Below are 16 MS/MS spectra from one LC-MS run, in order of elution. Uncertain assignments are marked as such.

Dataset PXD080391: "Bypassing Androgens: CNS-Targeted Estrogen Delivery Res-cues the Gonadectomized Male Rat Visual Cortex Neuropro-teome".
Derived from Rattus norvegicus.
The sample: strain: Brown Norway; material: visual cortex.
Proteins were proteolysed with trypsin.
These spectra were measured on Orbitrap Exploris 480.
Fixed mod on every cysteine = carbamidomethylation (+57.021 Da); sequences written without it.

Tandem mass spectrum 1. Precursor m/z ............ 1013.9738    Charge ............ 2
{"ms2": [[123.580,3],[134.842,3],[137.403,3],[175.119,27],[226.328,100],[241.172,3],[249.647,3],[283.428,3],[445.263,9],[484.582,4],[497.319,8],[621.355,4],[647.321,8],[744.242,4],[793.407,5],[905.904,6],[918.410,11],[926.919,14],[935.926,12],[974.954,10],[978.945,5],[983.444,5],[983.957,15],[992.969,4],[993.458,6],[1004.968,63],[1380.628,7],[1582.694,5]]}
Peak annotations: 175.12 y1 +R | 445.26 y3 +NR | 647.32 y5 +SD | 621.36 b6 | 793.41 b8 +GD | 1380.63 b13 | 1582.69 b15 +SD | 926.92 b17++ +NR | 918.41 b17-NH3++ | 1004.97 prec-H2O++
Best hit: GPRPGRGDTEQNDSDNRR
Match probability: 90%

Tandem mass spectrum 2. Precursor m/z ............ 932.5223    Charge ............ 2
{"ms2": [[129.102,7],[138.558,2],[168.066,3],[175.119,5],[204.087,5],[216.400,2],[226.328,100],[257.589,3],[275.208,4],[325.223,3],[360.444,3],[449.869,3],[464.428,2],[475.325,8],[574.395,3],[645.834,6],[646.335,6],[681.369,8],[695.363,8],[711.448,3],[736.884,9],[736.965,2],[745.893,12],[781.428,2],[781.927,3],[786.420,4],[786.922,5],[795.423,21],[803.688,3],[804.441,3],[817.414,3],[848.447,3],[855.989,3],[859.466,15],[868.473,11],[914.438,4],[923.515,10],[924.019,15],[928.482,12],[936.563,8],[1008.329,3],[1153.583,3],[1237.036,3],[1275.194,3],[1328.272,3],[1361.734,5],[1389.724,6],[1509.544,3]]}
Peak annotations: 275.21 y2 +KK | 475.33 y4 +TV | 574.40 y5 +V | 711.45 y6 +H | 936.56 y9 +PGA | 928.48 b9 | 1153.58 b12 +PGA | 645.83 b13++ +H | 1389.72 b14 +V | 695.36 b14++ | 745.89 b15++ +T | 795.42 b16++ +V | 859.47 b17++ +K | 129.10 y1-H2O | 736.88 b15-H2O++ | 786.42 b16-H2O++ | 786.92 b16-NH3++ | 1361.73 a14 | 923.52 prec-H2O++ | 924.02 prec-NH3++ | 646.34 b13++ isotope
Best hit: AVAREESGKPGAHVTVKK
Match probability: 90%

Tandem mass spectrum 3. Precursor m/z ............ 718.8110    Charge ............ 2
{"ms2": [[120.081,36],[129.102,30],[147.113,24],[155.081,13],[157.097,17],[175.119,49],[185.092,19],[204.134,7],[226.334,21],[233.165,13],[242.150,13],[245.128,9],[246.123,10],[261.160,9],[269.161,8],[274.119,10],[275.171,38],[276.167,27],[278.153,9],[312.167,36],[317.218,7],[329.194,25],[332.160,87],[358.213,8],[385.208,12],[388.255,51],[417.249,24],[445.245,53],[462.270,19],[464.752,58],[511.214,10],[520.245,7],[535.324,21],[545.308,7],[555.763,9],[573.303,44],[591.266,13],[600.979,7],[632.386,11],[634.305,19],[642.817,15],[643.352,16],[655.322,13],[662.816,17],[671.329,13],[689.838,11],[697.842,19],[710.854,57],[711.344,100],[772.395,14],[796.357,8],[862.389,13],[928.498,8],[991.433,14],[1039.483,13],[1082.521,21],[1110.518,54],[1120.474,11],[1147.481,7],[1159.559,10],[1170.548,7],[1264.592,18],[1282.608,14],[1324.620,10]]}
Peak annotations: 175.12 y1 +R | 545.31 y4 +ELQ | 862.39 y7 +DDS | 991.43 y8 +E | 1120.47 y9 +E
Best hit: ASGTEEDDSELQR
Match probability: 90%

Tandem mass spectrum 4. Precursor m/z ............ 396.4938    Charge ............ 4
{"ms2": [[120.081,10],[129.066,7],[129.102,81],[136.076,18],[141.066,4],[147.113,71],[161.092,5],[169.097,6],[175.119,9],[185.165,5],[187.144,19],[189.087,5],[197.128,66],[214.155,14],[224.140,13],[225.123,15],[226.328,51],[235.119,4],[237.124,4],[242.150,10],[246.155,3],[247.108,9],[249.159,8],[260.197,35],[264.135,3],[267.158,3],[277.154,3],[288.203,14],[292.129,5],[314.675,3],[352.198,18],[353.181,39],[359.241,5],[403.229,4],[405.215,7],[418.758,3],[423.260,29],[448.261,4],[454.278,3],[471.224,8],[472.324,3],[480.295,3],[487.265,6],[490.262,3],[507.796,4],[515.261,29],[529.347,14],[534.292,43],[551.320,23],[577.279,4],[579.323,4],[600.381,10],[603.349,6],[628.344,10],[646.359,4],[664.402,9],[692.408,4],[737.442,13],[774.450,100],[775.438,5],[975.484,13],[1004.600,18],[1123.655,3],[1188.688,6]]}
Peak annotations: 175.12 y1 +R | 246.16 y2 +A | 359.24 y3 +L | 472.32 y4 +I | 529.35 y5 +G | 600.38 y6 +A | 737.44 y7 +H | 418.76 y8++ +V | 454.28 y9++ +A | 1004.60 y10 +P
Best hit: VKTLHPAVHAGILAR
Match probability: 90%

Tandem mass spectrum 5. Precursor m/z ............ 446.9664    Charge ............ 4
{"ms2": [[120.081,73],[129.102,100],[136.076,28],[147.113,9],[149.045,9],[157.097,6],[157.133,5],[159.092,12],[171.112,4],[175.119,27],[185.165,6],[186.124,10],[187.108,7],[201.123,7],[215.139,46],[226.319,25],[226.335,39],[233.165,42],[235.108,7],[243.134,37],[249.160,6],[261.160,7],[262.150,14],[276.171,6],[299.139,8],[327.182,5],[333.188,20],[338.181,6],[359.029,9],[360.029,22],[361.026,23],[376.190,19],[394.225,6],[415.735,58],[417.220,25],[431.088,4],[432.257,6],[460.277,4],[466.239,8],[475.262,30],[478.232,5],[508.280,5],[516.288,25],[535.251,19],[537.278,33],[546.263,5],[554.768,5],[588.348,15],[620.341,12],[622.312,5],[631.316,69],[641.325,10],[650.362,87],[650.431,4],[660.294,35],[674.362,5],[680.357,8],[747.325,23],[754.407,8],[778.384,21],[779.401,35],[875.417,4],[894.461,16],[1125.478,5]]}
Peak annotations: 175.12 y1 +R | 262.15 y2 +S | 333.19 y3 +A | 660.29 y6 +PDD | 747.33 y7 +S | 875.42 y8 +K | 535.25 b5 | 120.08 b3-H2O++ | 554.77 b10-NH3++ | 478.23 internal-DFKS | 136.08 imm. Y
Best hit: AGKYDLDFKSPDDASR
Match probability: 90%
Further peaks fit a co-eluting peptide: LFDVGGQR (2+, m/z 446.24): 261.16 b2 | 417.22 y4 | 516.29 y5 | 631.32 y6 | 778.38 y7

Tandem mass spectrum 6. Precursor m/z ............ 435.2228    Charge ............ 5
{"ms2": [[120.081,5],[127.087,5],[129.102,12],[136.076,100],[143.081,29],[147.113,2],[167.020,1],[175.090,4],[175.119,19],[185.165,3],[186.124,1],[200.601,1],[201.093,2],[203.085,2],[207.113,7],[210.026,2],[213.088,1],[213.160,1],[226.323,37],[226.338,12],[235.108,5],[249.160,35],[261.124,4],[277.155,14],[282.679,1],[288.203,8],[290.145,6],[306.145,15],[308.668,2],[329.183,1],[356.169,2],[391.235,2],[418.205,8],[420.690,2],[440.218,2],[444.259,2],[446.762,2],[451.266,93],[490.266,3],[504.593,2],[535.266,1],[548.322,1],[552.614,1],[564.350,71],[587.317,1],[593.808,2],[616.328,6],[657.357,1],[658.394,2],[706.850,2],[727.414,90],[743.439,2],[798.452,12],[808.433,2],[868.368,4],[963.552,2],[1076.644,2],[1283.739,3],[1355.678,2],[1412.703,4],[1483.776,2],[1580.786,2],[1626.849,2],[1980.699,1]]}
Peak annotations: 175.12 y1 +R | 290.15 y2 +D | 418.21 y3 +Q | 203.09 b2 +AM | 1355.68 b12 | 1412.70 b13 +G | 706.85 b13++ | 504.59 b14+++ +V | 552.61 b16+++ +SG | 200.60 y3-H2O++ | 201.09 y3-NH3++ | 1580.79 b15-H2O | 175.09 a2 | 120.08 imm. F
Best hit: AMGKEDFTKIPHGVSGVQDR
Match probability: 90%
Further peaks fit a co-eluting peptide: AAYIYIR (2+, m/z 435.25): 143.08 b2 | 288.20 y2 | 306.15 b3 | 451.27 y3 | 564.35 y4 | 727.41 y5 | 798.45 y6

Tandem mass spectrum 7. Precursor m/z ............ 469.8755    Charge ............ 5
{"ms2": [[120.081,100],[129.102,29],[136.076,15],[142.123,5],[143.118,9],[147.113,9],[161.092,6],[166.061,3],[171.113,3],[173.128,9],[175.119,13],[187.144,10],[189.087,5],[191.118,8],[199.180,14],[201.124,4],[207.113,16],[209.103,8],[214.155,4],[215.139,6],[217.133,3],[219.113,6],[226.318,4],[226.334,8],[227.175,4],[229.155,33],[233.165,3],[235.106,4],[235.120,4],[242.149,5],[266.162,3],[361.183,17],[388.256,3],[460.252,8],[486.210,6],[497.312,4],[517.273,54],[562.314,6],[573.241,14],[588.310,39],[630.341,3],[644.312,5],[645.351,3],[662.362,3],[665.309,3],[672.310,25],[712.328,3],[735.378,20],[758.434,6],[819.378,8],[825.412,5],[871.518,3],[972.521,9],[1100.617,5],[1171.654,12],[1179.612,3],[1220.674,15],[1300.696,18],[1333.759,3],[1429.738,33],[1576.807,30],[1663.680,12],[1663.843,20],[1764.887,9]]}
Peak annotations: 147.11 y1 +K | 388.26 y4 +GAI | 562.31 y10++ | 1220.67 y11 +P | 1333.76 y12 +L | 227.18 b2 +LL | 129.10 y1-H2O | 199.18 a2 | 242.15 internal-GAI | 120.08 imm. F | 136.08 imm. Y
Best hit: LLHKYPFILPHQQVDKGAIK
Match probability: 90%
Further peaks fit a co-eluting peptide: ITSFEEAKGLDRINER (4+, m/z 470.25): 175.12 y1 | 215.14 b2 | 972.52 y8 | 1100.62 y9 | 1171.65 y10 | 1300.70 y11 | 1429.74 y12 | 1576.81 y13 | 1663.84 y14 | 1764.89 y15

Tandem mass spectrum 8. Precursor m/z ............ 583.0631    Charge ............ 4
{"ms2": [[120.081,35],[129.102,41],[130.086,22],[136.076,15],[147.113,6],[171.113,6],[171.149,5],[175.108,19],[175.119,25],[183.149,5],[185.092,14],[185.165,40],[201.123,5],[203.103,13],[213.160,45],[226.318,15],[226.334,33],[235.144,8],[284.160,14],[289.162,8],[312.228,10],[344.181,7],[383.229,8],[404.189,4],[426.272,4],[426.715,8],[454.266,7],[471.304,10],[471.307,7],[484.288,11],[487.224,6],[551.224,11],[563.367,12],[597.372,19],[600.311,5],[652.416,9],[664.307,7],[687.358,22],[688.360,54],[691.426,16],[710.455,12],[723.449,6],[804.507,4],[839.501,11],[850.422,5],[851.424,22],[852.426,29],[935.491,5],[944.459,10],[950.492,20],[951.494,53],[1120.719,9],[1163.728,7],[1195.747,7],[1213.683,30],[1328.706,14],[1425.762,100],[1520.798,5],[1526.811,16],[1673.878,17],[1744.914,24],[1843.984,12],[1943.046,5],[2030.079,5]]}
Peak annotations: 175.12 y1 +R | 471.30 y4 +PAK | 1213.68 y11 | 1328.71 y12 +D | 1425.76 y13 +P | 1526.81 y14 +T | 1673.88 y15 +F | 1744.91 y16 +A | 1843.98 y17 +V | 1943.05 y18 +V | 2030.08 y19 +S | 203.10 b2 +TT | 185.09 b2-H2O | 175.11 a2 | 284.16 internal-PSV | 383.23 internal-PSVV | 454.27 internal-PSVVA | 120.08 imm. F
Best hit: TTPSVVAFTPDGERLVGMPAKR
Match probability: 99%
Further peaks fit a co-eluting peptide: KVESLEEEIQFLRK (3+, m/z 583.32): 147.11 y1 | 563.37 y4 | 691.43 y5 | 804.51 y6 | 944.46 b8 | 1520.80 y12

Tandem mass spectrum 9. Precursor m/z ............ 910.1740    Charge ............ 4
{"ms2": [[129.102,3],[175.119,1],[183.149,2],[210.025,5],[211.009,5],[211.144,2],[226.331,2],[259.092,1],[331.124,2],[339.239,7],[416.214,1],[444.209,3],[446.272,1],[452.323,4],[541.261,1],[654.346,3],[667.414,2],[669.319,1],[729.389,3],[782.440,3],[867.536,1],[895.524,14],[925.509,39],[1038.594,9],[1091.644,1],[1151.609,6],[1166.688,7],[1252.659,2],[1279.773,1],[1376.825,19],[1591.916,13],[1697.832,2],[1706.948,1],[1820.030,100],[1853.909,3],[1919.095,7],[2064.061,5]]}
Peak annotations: 175.12 y1 +R | 1697.83 y14 | 1853.91 y16 +GV | 2064.06 y18 +PI | 669.32 y6-NH3
Best hit: TTIPEEEEEEEEEPIGVAIEEERFHQQGTPR
Match probability: 60%
Competing matches: none of these, probability 40%

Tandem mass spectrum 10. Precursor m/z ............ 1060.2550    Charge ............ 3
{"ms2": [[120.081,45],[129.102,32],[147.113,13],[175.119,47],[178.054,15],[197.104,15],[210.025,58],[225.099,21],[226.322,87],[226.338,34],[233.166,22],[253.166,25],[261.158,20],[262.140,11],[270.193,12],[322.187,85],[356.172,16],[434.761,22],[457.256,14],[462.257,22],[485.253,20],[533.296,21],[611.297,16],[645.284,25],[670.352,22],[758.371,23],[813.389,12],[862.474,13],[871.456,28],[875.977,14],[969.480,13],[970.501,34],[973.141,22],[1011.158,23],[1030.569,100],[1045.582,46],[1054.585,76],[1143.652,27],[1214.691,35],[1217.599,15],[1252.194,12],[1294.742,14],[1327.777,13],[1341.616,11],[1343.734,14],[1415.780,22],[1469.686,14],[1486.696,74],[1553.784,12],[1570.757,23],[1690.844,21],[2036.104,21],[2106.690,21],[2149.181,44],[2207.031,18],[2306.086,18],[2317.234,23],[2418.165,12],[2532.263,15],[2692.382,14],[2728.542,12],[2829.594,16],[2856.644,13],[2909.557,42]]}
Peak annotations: 175.12 y1 +R | 322.19 y2 +F | 862.47 y7 | 1030.57 y9 +PA | 1143.65 y10 +L | 1214.69 y11 +A | 1327.78 y12 +I | 2909.56 y28 | 270.19 b2 +IR | 434.76 b7++ | 875.98 b17++ | 2036.10 b20 +TIA | 2149.18 b21 +L | 2728.54 b27 | 253.17 b2-NH3 | 1054.59 prec-NH3+++ | 120.08 imm. F
Best hit: IRQTVNRGPGLGSTQGQTIALPAQGLIEFR
Match probability: 90%
Further peaks fit a co-eluting peptide: FLSHCLLVTLACHHPGDFTPAMHASLDK (3+, m/z 1059.18): 147.11 y1 | 261.16 b2 | 262.14 y2 | 462.26 y4 | 485.25 b4 | 533.30 y5 | 645.28 b5 | 670.35 y6 | 758.37 b6 | 871.46 b7 | 969.48 y9 | 1217.60 y11 | 1486.70 y14 | 2418.17 y22

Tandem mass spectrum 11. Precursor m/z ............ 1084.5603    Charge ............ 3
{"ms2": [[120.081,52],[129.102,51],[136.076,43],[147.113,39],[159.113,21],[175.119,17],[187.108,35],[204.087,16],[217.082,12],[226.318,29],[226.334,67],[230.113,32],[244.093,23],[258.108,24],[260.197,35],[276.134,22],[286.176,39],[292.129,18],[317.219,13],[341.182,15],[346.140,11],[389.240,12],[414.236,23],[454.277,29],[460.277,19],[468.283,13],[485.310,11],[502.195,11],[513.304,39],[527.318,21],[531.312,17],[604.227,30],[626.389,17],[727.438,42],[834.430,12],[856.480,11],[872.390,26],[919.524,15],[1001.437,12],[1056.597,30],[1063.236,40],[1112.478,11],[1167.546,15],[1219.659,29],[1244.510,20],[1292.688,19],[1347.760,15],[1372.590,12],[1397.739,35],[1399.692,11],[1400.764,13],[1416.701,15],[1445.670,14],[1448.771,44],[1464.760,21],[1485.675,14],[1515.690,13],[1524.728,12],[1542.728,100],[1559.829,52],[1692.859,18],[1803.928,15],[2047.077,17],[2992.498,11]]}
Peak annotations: 147.11 y1 +K | 260.20 y2 +L | 389.24 y3 +E | 460.28 y4 +A | 531.31 y5 +A | 727.44 y7 +PV | 856.48 y8 +E | 1056.60 y10 +SL | 1219.66 y11 +Y | 1347.76 y12 +K | 1559.83 y14 +PD | 1803.93 y16 +PM[Oxidation] | 187.11 b2 +SV | 286.18 b3 +V | 1292.69 b12 | 1448.77 b14 +GV | 1692.86 b16 +PM[Oxidation] | 2992.50 b28 | 129.10 y1-H2O | 513.30 y5-H2O | 159.11 a2 | 1063.24 prec-CH4SO+++ | 341.18 internal-PDK | 136.08 imm. Y
Best hit: SVVLMSHLGRPDGVPM[Oxidation]PDKYSLEPVAAELK
Match probability: 98%
Further peaks fit a co-eluting peptide: QEFDTMEDQAGDYTMLQDQEGDMDHGLK (3+, m/z 1083.11): 258.11 b2 | 317.22 y3 | 454.28 y4 | 872.39 y8 | 1001.44 y9 | 1372.59 y12 | 1485.68 y13

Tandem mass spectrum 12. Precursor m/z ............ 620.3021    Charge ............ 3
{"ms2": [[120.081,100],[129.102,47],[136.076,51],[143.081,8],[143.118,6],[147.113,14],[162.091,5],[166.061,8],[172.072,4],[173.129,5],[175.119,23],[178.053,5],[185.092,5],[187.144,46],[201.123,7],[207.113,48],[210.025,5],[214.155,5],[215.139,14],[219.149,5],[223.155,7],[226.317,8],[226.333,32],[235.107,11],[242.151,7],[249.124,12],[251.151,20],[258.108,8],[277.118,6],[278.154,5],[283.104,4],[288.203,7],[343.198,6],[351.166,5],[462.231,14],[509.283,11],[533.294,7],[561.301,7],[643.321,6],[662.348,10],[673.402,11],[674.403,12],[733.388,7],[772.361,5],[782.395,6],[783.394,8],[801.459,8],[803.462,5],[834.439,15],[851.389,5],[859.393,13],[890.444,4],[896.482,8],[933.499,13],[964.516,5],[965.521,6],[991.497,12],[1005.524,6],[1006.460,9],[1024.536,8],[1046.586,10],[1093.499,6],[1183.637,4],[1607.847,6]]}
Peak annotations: 147.11 y1 +K | 509.28 y4 +PHQ | 172.07 b2 +GN | 129.10 y1-H2O | 283.10 b3-NH3 | 120.08 imm. F
Best hit: GNQLQEFAAM[Oxidation]LMPHQK
Match probability: 35%
Competing matches: GNQLQEFAAMLM[Oxidation]PHQK, probability 25%; none of these, probability 40%
Localization is not certain.
Further peaks fit a co-eluting peptide: SFQEALHLVTATVGTER (3+, m/z 620.33): 175.12 y1 | 235.11 b2 | 462.23 y4 | 561.30 y5 | 662.35 y6 | 733.39 y7 | 933.50 y9 | 1046.59 y10 | 1183.64 y11

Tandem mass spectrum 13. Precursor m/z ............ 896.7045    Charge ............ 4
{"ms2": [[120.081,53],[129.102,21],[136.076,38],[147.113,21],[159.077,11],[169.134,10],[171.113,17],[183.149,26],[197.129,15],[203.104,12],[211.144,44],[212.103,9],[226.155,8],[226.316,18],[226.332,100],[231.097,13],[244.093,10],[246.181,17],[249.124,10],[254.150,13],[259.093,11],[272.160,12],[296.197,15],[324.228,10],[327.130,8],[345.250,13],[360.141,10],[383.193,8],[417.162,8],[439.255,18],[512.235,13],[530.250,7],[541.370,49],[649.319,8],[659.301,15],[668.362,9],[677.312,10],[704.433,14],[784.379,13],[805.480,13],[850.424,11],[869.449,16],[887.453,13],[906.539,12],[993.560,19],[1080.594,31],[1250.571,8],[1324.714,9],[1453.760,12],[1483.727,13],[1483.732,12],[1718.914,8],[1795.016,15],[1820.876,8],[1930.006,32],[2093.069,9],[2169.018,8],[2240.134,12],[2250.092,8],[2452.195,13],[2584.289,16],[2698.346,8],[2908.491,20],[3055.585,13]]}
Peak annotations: 147.11 y1 +K | 246.18 y2 +V | 345.25 y3 +V | 541.37 y5 +PV | 704.43 y6 +Y | 805.48 y7 +T | 993.56 y9 +ST | 1080.59 y10 +S | 1324.71 y12 +ML | 1453.76 y13 +E | 1718.91 y15 +HK | 1930.01 y17 +PN | 2093.07 y18 +Y | 2240.13 y19 +F | 2584.29 y22 +DQT | 171.11 b2 +LG | 272.16 b3 +T | 530.25 b5 +EE | 677.31 b6 +F | 887.45 b8 +PL | 129.10 y1-H2O | 254.15 b3-H2O | 383.19 b4-H2O | 512.24 b5-H2O | 659.30 b6-H2O | 649.32 a6 | 159.08 internal-GT | 169.13 internal-PV-CO | 183.15 internal-PL-CO | 197.13 internal-PV | 203.10 internal-TT | 211.14 internal-PL | 212.10 internal-PN | 231.10 internal-TE | 244.09 internal-DQ | 249.12 internal-TF | 259.09 internal-EE | 296.20 internal-PVV | 324.23 internal-PLI | 360.14 internal-TEE | 417.16 internal-GTEE | 439.26 internal-PLID | 668.36 internal-PLIDQT | 120.08 imm. F | 136.08 imm. Y
Best hit: LGTEEFPLIDQTFYPNHKEMLSSTTYPVVVK
Match probability: 99%

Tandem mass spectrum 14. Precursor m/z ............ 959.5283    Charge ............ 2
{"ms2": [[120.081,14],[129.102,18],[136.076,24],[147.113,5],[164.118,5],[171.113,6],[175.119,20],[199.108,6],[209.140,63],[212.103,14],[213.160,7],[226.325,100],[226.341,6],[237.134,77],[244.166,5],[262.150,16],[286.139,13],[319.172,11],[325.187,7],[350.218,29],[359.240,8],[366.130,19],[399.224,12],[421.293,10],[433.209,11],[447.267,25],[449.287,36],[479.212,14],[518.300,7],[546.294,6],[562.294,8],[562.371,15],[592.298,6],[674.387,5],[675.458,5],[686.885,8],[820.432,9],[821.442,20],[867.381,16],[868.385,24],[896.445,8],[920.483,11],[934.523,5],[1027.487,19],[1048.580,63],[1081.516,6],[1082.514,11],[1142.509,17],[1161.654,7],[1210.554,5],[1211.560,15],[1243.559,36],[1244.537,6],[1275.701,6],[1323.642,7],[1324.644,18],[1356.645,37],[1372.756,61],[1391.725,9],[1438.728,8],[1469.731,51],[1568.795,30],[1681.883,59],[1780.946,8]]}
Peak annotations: 147.11 y1 +K | 447.27 y4 +GSR | 562.29 y5 +D | 1048.58 y9 | 1161.65 y10 +L | 1275.70 y11 +N | 1372.76 y12 +P | 686.89 y12++ | 171.11 b2 +LG | 399.22 b4 +LD | 546.29 b5 +F | 129.10 y1-H2O | 518.30 a5 | 286.14 internal-GLD | 325.19 internal-PNL | 433.21 internal-GLDF | 120.08 imm. F | 136.08 imm. Y
Best hit: LGLDFPNLPYLIDGSRK
Match probability: 99%
Further peaks fit a co-eluting peptide: HVLVILTDMSSYAEALR (2+, m/z 959.51): 175.12 y1 | 237.13 b2 | 350.22 b3 | 359.24 y3 | 449.29 b4 | 562.37 b5 | 675.46 b6 | 896.45 y8 | 1027.49 y9 | 1142.51 y10 | 1243.56 y11 | 1356.65 y12 | 1469.73 y13 | 1568.80 y14 | 1681.88 y15 | 1780.95 y16

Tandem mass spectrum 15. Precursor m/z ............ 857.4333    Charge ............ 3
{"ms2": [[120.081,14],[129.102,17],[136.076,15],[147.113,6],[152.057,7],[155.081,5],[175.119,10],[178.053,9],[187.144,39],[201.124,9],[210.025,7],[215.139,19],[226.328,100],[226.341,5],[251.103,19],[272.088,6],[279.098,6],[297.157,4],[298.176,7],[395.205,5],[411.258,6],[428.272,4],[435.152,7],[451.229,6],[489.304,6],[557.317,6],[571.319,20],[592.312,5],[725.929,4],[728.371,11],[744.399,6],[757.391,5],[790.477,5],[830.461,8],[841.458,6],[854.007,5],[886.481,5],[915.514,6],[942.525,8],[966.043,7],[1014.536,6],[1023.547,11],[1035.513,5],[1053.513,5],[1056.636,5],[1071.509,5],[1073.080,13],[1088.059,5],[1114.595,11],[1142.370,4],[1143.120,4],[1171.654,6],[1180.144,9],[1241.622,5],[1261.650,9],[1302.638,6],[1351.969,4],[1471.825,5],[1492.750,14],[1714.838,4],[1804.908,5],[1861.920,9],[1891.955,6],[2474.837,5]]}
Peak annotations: 175.12 y1 +R | 395.21 y3 +GY | 728.37 y6 +GYI | 841.46 y7 +I | 1071.51 y9 +DD | 1241.62 y11 +GL | 1891.96 y18 | 1053.51 y9-H2O | 201.12 a2 | 298.18 a3 | 136.08 imm. Y
Best hit: DLPGPQAPPASGLQGLDDIGYIGYR
Match probability: 90%
Further peaks fit a co-eluting peptide: DYLGDFIEHYAQLGPSQPPDLAQAQDEPRR (4+, m/z 857.41): 279.10 b2 | 428.27 y3 | 557.32 y4 | 1492.75 y13 | 1861.92 y17

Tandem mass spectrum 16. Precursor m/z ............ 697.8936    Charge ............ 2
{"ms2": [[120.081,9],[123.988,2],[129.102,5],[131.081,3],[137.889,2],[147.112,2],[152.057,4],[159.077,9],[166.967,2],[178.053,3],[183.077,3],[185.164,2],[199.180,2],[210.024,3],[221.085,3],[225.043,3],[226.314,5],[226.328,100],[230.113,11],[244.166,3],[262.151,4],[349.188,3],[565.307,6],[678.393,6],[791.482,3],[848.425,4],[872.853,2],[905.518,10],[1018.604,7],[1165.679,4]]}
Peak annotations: 262.15 y2 +SR | 565.31 y5 +GFV | 678.39 y6 +I | 791.48 y7 +L | 905.52 y8 +N | 1018.60 y9 +L | 1165.68 y10 +F | 159.08 b2 +SA | 230.11 b3 +A | 131.08 a2 | 120.08 imm. F
Best hit: SAAFLNLIGFVSR
Match probability: 99%